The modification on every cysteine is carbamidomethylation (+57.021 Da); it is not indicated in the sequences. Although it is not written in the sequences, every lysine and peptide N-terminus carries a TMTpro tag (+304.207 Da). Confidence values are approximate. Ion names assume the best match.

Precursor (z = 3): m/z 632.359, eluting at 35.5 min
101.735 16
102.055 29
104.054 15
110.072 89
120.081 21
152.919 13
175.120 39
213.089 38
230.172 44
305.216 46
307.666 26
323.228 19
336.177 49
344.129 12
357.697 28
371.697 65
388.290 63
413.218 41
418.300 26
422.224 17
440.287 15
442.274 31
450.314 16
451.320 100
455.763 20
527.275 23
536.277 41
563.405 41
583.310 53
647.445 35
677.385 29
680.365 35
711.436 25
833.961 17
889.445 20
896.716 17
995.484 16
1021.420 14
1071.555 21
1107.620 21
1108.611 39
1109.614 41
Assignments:
  104.054 M immonium
  110.072 H immonium
  305.216 tag ion
  307.666 b3++
  336.177 b4++
  371.697 b5++
  413.218 b6-H2O++
  422.224 b6++
  442.274 b1+
  451.320 y1+
  527.275 b8-H2O++
  536.277 b8++
  647.445 y3-CH4SO+
  711.436 y3+
  1071.555 b8+
Candidates, best first: {"HGDGATLDIM[Oxidation]LK": "99%"}
Modified residues: oxidation on M10
Elemental formula: C70[13C]14H141N17[15N]4O25S
Share of listed intensity explained: 46%
Cleavages seen: 8 of 11
Protein: Puromycin-sensitive aminopeptidase (Npepps, Q11011)
Residues: 755-766
Neutral mass: 1894.055 Da
Order taken from the database: G2-D3, L7-D8, M10-L11

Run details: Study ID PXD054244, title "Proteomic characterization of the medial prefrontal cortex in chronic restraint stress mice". Sample origin: Mus musculus. Sample conditions: material: medial prefrontal cortex. Proteins were cut into peptides with trypsin. The mass spectrometer was Orbitrap Fusion Lumos.